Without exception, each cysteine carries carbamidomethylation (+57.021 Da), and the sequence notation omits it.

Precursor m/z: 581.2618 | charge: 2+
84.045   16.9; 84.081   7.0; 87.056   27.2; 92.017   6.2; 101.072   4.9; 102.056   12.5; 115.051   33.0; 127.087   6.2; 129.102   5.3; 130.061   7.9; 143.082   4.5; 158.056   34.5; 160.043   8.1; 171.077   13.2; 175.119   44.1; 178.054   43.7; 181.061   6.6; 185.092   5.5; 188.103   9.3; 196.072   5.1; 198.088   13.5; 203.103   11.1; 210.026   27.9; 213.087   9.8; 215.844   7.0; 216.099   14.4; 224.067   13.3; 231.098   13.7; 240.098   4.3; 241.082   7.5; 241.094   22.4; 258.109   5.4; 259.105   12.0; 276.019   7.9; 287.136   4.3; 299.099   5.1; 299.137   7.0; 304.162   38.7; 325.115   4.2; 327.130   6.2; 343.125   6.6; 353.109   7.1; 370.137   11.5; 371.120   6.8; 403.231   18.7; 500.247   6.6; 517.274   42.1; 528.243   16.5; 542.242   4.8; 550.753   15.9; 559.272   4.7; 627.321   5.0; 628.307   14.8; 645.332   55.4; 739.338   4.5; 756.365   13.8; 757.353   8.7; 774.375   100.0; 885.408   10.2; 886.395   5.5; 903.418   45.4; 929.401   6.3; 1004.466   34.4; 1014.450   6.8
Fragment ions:
m/z 84.045: E-H2O immonium
m/z 87.056: N immonium
m/z 101.072: Q immonium
m/z 102.056: E immonium
m/z 130.061: a(1)
m/z 158.056: b(1)
m/z 175.119: y(1)
m/z 203.103: int(TE-CO)
m/z 213.087: int(TE-H2O)
m/z 231.098: int(TE)
m/z 240.098: int(EQ-H2O)
m/z 241.094: b(2)-H2O
m/z 258.109: int(EQ)
m/z 259.105: b(2)
m/z 287.136: y(2)-NH3
m/z 304.162: y(2)
m/z 370.137: b(3)-H2O
m/z 371.120: b(3)-NH3
m/z 403.231: y(3)
m/z 500.247: y(4)-NH3
m/z 517.274: y(4)
m/z 627.321: y(5)-H2O
m/z 628.307: y(5)-NH3
m/z 645.332: y(5)
m/z 756.365: y(6)-H2O
m/z 757.353: y(6)-NH3
m/z 774.375: y(6)
m/z 885.408: y(7)-H2O
m/z 886.395: y(7)-NH3
m/z 903.418: y(7)
m/z 1004.466: y(8)
Leading candidate: [Carbamyl]-NTEEQNVER
Estimated confidence: 0.90
Modifications: carbamylation on the N-terminus; Chemical formula: C44H72N16O21; Calculated monoisotopic mass: 1160.5058 Da; Mass error: +2.8 ppm; Matched intensity: 66%; Cleavages seen: 8 of 8; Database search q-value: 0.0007; Protein match: Lipoprotein (NITINOP_2189, A0A0S4KUY4); Location: 100-108; Observed mass: 1160.509 Da; Order not fixed by the main ion series: none

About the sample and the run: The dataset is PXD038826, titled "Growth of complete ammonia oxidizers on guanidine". The origin of the sample is Candidatus Nitrospira inopinata. Digestion protease: trypsin. Which instrument and fragmentation? Q Exactive HF and HCD.